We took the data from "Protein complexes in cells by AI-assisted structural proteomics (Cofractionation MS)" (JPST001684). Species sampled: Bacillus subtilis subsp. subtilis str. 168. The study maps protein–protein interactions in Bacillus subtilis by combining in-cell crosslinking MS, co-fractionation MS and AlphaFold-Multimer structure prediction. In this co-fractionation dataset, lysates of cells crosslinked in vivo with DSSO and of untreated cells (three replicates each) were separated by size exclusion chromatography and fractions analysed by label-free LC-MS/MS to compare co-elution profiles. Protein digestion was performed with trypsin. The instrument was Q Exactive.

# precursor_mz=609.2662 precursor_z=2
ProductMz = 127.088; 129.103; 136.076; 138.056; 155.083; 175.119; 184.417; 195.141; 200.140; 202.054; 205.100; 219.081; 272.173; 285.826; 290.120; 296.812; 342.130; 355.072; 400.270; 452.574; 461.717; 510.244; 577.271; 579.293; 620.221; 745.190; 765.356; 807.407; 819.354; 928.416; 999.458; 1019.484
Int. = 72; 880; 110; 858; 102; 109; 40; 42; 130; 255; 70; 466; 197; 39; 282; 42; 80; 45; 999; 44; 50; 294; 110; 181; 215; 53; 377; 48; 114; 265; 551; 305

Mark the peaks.
136.08 -> immonium Y, 155.08 -> b_2-64, 175.12 -> y_1, 219.08 -> b_2, 290.12 -> b_3, 577.27 -> p-64^2, 579.29 -> y_5, 765.36 -> y_7, 928.42 -> y_8, 999.46 -> y_9

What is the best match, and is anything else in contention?
AM(ox)AYGEGPSYR
Conf.: 99%